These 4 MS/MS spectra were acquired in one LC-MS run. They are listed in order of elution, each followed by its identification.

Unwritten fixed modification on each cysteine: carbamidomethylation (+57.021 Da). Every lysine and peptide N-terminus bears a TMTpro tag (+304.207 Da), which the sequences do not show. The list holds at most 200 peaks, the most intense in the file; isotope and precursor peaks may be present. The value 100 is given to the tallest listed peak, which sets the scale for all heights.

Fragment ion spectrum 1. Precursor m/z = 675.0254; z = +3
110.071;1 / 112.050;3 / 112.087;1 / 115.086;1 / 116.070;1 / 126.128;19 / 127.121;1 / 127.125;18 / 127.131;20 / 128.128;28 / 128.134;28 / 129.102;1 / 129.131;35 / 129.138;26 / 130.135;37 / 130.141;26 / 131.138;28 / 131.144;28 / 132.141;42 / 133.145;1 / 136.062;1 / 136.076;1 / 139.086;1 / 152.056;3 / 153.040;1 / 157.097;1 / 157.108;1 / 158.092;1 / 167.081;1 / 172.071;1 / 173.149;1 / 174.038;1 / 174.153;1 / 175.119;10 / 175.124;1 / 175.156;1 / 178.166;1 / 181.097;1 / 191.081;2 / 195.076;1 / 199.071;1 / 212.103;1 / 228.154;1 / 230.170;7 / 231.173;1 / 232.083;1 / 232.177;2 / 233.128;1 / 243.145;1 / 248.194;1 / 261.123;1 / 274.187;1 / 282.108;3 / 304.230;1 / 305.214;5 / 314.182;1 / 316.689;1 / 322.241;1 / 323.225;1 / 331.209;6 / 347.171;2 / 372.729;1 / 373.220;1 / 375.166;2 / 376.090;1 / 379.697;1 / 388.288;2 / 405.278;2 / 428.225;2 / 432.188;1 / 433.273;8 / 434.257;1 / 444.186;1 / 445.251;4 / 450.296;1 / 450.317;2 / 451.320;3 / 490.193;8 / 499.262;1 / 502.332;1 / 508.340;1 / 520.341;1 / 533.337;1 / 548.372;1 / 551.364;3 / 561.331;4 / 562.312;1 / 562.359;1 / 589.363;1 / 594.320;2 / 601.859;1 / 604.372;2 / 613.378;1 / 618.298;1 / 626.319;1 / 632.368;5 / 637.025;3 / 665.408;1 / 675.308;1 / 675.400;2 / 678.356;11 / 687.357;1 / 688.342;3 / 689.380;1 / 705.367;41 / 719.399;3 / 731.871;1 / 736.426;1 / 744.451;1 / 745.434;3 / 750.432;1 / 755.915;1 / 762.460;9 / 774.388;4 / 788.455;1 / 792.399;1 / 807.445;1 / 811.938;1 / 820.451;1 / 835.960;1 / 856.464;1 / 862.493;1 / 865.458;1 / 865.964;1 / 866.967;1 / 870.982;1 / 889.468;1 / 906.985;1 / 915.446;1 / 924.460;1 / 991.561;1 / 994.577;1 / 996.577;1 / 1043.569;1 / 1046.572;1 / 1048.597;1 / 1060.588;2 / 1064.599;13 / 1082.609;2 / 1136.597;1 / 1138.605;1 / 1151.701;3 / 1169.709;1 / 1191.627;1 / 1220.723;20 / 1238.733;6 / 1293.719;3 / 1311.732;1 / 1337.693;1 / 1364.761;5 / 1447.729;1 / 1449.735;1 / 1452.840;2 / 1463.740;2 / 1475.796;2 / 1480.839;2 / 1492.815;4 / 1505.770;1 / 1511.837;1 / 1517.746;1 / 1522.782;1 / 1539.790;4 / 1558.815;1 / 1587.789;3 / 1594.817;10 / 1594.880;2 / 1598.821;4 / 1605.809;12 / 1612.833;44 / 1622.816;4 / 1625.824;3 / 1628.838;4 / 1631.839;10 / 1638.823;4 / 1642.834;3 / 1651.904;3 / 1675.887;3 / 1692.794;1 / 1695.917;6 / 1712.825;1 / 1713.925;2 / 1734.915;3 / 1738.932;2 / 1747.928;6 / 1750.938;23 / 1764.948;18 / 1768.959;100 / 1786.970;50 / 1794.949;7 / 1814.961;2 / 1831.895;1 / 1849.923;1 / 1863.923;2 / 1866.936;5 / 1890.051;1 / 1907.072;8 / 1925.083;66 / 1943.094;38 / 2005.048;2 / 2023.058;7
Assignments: 175.119: y1+, 274.187: y2+, 331.209: y3+, 445.251: y4+, 705.367: y6+, 731.871: y10++, 433.273: b1+, 561.331: b2+, 632.368: b3+, 719.399: b4+, 1151.701: b5+, 157.108: y1-H2O+, 158.092: y1-NH3+, 314.182: y3-NH3+, 428.225: y4-NH3+, 688.342: y6-NH3+, 774.388: y7-H3PO4+, 1293.719: y9-H3PO4+, 1364.761: y10-H3PO4+, 1492.815: y11-H3PO4+, 1220.723: b6-H3PO4+, 1480.839: b8-H3PO4+, 1594.880: b9-H3PO4+, 1651.904: b10-H3PO4+, 405.278: a1+, 533.337: a2+, 604.372: a3+, 2023.058: parent+, 375.166: int(PYN), 432.188: int(PYNG), 112.087: immonium R-NH3, 136.076: immonium Y, 305.214: whole tag, 126.128: reporter ion, 127.121: reporter ion, 127.125: reporter ion, 127.131: reporter ion, 128.128: reporter ion, 128.134: reporter ion, 129.131: reporter ion, 129.138: reporter ion, 130.135: reporter ion, 130.141: reporter ion, 131.138: reporter ion, 131.144: reporter ion, 132.141: reporter ion, 133.145: reporter ion
Plausible peptides:
  QQASKS(ph)PYNGVR | very strong
Backbone bonds with an ion: 10 of 11 | Protein match: Cyclin-L1 (Ccnl1, Q52KE7) | Residues: 375-386 | Taxon: Mus musculus | Order taken from the database: P7-Y8

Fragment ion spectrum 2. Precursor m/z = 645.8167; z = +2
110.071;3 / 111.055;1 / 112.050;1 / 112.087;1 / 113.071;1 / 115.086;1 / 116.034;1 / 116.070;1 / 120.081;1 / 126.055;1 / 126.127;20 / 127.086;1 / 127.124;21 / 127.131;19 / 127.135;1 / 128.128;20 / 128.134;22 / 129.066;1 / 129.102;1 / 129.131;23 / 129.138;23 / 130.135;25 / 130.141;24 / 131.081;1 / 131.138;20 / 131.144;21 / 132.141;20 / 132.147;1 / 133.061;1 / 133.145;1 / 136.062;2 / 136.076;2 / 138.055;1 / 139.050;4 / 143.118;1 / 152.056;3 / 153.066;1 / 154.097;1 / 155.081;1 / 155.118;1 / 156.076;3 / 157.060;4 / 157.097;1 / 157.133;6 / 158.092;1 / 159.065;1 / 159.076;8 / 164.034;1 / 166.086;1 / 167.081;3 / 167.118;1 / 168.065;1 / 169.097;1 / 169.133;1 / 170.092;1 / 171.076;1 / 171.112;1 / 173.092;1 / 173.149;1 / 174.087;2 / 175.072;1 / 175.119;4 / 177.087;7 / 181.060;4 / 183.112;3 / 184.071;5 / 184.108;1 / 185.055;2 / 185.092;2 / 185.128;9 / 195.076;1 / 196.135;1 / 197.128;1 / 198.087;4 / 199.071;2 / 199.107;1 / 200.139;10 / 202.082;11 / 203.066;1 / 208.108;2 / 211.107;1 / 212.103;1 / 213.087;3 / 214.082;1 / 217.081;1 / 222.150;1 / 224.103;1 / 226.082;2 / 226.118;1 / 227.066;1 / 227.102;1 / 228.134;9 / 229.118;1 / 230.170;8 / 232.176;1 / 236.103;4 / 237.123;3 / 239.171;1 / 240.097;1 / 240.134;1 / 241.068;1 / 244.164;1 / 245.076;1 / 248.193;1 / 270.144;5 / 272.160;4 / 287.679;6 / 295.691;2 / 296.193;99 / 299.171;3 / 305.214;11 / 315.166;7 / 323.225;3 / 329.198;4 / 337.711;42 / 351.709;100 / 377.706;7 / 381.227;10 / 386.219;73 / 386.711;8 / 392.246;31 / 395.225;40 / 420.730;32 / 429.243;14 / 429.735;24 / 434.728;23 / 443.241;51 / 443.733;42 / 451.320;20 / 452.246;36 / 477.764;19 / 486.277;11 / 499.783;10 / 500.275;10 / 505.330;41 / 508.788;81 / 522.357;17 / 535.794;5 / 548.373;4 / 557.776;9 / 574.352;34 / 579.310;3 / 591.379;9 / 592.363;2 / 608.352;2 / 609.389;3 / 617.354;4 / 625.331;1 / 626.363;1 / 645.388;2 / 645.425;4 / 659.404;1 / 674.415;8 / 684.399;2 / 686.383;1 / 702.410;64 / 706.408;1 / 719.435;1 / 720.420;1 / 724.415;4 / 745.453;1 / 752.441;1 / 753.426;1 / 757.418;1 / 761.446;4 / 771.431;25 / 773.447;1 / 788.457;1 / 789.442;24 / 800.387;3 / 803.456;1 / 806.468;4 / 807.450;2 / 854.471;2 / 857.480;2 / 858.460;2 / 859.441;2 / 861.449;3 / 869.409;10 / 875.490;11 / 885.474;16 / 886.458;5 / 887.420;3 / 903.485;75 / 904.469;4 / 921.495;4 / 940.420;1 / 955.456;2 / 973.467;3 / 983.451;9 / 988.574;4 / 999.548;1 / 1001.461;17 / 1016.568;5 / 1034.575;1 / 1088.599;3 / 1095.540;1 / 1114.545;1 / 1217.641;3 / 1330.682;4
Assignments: 177.087: y2+, 392.246: b1+, 505.330: b2+, 800.387: b4+, 887.420: b5+, 1001.461: b6+, 1114.545: b7+, 159.076: y2-H2O+, 272.160: y3-H2O+, 574.352: b3-H3PO4+, 702.410: b4-H3PO4+, 789.442: b5-H3PO4+, 869.409: b5-H2O+, 903.485: b6-H3PO4+, 983.451: b6-H2O+, 1016.568: b7-H3PO4+, 973.467: a6+, 299.171: int(NLA), 315.166: int(SNL), 305.214: whole tag, 126.127: reporter ion, 127.124: reporter ion, 127.131: reporter ion, 127.135: reporter ion, 128.128: reporter ion, 128.134: reporter ion, 129.131: reporter ion, 129.138: reporter ion, 130.135: reporter ion, 130.141: reporter ion, 131.138: reporter ion, 131.144: reporter ion, 132.141: reporter ion, 132.147: reporter ion, 133.145: reporter ion
Plausible peptides:
  SLS(ph)QSNLAS | very strong
Backbone bonds with an ion: 6 of 8 | Protein match: Adenylate cyclase type 2 (Adcy2, Q80TL1) | Residues: 1082-1090 | Taxon: Mus musculus | Order taken from the database: S3-Q4, A8-S9

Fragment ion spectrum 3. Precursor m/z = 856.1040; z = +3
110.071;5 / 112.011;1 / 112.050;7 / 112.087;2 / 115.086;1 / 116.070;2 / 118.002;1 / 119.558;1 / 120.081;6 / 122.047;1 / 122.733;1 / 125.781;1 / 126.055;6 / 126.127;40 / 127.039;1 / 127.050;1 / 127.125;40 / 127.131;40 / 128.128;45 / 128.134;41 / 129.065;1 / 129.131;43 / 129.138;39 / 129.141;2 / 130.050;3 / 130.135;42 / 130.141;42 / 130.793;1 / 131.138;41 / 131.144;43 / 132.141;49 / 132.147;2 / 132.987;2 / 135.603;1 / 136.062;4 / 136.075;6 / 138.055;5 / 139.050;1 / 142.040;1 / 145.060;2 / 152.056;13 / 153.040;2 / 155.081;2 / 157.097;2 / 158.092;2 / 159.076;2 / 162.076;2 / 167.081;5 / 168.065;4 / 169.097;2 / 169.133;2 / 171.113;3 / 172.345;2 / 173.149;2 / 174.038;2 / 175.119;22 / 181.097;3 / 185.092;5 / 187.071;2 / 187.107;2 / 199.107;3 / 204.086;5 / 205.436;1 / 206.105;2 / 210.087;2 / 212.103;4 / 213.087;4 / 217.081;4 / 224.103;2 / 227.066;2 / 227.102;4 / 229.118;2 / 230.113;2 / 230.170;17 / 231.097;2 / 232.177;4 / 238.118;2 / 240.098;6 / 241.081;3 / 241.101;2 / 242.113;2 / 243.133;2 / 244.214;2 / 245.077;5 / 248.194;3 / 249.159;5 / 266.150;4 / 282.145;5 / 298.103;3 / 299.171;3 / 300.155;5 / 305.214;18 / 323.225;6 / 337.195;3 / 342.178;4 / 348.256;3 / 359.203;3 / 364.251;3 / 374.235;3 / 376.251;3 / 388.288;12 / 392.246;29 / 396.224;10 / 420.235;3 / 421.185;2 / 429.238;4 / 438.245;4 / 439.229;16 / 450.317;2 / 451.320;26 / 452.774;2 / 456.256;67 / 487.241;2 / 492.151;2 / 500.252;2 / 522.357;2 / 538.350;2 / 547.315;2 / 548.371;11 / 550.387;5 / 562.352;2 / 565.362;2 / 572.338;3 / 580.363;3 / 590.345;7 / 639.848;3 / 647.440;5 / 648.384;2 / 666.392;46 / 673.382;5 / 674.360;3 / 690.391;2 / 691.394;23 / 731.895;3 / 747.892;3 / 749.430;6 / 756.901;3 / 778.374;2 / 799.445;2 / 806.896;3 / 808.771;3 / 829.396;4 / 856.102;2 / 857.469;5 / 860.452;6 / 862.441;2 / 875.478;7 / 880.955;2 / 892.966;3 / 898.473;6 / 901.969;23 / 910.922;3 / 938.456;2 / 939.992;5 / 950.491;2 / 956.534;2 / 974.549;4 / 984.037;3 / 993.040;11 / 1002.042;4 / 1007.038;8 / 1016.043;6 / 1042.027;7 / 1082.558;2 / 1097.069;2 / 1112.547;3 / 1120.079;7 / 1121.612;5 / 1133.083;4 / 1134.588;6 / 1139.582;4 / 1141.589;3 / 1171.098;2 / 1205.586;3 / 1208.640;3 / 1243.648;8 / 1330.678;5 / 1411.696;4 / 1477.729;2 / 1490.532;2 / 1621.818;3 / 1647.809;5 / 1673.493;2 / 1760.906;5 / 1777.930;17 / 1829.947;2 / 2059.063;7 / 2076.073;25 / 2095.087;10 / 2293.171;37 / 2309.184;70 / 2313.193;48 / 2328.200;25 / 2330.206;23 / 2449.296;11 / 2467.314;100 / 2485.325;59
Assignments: 175.119: y1+, 359.203: y3+, 456.256: y4+, 666.392: y6+, 938.456: y17++, 392.246: b1+, 590.345: b3+, 691.394: b4+, 875.478: b6+, 974.549: b7+, 1121.612: b8+, 1208.640: b9+, 860.452: b14++, 158.092: y1-NH3+, 342.178: y3-NH3+, 438.245: y4-H2O+, 439.229: y4-NH3+, 648.384: y6-H2O+, 749.430: y7-H3PO4+, 829.396: y7-H2O+, 674.360: y13-H3PO4++, 747.892: y14-H3PO4++, 1777.930: y17-H3PO4+, 939.992: y18-H3PO4++, 572.338: b3-H2O+, 673.382: b4-H2O+, 956.534: b7-H2O+, 901.969: b15-H3PO4++, 950.491: b16-H3PO4++, 1007.038: b17-H3PO4++, 364.251: a1+, 562.352: a3+, 856.102: parent+++, 224.103: int(PSG-H2O), 242.113: int(PSG), 282.145: int(PPS), 300.155: int(PTT), 112.087: immonium R-NH3, 120.081: immonium F, 305.214: whole tag, 126.127: reporter ion, 127.125: reporter ion, 127.131: reporter ion, 128.128: reporter ion, 128.134: reporter ion, 129.131: reporter ion, 129.138: reporter ion, 129.141: reporter ion, 130.135: reporter ion, 130.141: reporter ion, 131.138: reporter ion, 131.144: reporter ion, 132.141: reporter ion, 132.147: reporter ion
Plausible peptides:
  SPTTPSVFSPSGNRT(ph)PIPPSR | very strong
Backbone bonds with an ion: 12 of 20 | Protein match: Negative elongation factor A (Nelfa, Q8BG30) | Residues: 225-245 | Taxon: Mus musculus | Order taken from the database: P2-T3, P5-S6, P10-R14, P16-I17, P19-S20

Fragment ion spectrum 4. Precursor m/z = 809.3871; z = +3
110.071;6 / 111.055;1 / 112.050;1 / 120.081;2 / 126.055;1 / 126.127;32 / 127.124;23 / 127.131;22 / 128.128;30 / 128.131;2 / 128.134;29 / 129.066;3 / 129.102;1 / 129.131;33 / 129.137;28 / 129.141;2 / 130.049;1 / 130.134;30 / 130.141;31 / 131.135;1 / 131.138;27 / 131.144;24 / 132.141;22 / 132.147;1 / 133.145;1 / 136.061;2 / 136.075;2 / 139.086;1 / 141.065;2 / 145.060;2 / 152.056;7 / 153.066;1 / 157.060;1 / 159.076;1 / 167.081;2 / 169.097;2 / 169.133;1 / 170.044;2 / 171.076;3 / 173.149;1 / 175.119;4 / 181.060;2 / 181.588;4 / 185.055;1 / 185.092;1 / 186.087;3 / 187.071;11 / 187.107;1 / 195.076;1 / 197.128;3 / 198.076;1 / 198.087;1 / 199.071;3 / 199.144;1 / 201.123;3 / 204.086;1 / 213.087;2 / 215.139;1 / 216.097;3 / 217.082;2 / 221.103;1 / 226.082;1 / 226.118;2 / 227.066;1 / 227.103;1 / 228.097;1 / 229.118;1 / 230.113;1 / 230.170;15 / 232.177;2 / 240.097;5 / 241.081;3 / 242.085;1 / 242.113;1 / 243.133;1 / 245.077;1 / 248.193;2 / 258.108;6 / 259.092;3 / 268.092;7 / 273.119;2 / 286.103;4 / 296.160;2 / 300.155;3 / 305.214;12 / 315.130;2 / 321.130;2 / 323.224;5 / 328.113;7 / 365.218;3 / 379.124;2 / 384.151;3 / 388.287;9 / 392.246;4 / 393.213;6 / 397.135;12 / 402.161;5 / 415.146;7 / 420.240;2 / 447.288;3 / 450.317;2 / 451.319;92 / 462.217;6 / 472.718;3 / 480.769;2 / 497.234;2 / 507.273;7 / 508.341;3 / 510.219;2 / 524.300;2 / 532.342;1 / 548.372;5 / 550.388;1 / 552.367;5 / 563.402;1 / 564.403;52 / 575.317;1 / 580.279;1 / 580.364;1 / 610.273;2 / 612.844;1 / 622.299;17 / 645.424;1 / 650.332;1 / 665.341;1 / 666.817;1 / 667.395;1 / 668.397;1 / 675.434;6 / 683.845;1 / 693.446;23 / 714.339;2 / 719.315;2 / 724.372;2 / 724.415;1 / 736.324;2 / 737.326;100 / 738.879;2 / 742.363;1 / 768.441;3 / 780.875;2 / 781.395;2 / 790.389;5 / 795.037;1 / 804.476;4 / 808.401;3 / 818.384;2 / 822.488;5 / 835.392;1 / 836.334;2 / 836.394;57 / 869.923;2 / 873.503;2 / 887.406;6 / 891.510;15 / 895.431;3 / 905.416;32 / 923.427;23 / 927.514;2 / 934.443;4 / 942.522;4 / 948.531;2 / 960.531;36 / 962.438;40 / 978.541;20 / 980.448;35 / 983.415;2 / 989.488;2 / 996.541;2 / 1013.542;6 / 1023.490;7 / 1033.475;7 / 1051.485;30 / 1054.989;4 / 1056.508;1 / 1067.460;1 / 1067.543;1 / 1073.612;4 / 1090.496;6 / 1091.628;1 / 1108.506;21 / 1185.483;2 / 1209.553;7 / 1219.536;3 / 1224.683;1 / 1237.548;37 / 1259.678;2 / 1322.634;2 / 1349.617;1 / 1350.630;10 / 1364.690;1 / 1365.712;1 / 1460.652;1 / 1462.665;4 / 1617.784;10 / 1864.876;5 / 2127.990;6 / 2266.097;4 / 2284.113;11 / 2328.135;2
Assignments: 451.319: y1+, 564.403: y2+, 693.446: y3+, 822.488: y4+, 989.488: y5+, 392.246: b1+, 507.273: b2+, 622.299: b3+, 737.326: b4+, 836.394: b5+, 923.427: b6+, 980.448: b7+, 1051.485: b8+, 1108.506: b9+, 1237.548: b10+, 1350.630: b11+, 675.434: y3-H2O+, 804.476: y4-H2O+, 891.510: y5-H3PO4+, 978.541: y6-H3PO4+, 1091.628: y7-H3PO4+, 719.315: b4-H2O+, 818.384: b5-H2O+, 905.416: b6-H2O+, 962.438: b7-H2O+, 1033.475: b8-H2O+, 1090.496: b9-H2O+, 1219.536: b10-H2O+, 808.401: a5+, 895.431: a6+, 1023.490: a8+, 1209.553: a10+, 1322.634: a11+, 129.066: int(GA), 145.060: int(SG), 159.076: int(GE-CO), 169.097: int(VS-H2O), 186.087: int(GAG), 187.071: int(GE), 187.107: int(VS), 198.087: int(SGA-H2O), 201.123: int(LS), 215.139: int(EL-CO), 216.097: int(SGA), 240.097: int(AGE-H2O), 241.081: int(EE-H2O), 243.133: int(EL), 258.108: int(AGE), 259.092: int(EE), 273.119: int(SGAG), 300.155: int(GEL), 315.130: int(GAGE), 305.214: whole tag, 126.127: reporter ion, 127.124: reporter ion, 127.131: reporter ion, 128.128: reporter ion, 128.131: reporter ion, 128.134: reporter ion, 129.131: reporter ion, 129.137: reporter ion, 129.141: reporter ion, 130.134: reporter ion, 130.141: reporter ion, 131.135: reporter ion, 131.138: reporter ion, 131.144: reporter ion, 132.141: reporter ion, 132.147: reporter ion, 133.145: reporter ion, 242.085: int(EE-H2O) M+1
Plausible peptides:
  SDDDVSGAGELSS(ph)EELK | very strong
Backbone bonds with an ion: 16 of 16 | Protein match: DNA replication licensing factor MCM7 (Mcm7, Q61881) | Residues: 309-325 | Taxon: Mus musculus | Order taken from the database: none

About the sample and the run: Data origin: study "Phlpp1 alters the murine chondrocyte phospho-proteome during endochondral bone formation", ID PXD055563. The origin of the sample is Mus musculus. Recorded for this sample: material: chondrocytes; extract: phosphopeptide enriched (Fe-NTA); fraction: 02. The peptides come from proteins digested with trypsin. Measurements were performed with Orbitrap Fusion Lumos as the instrument.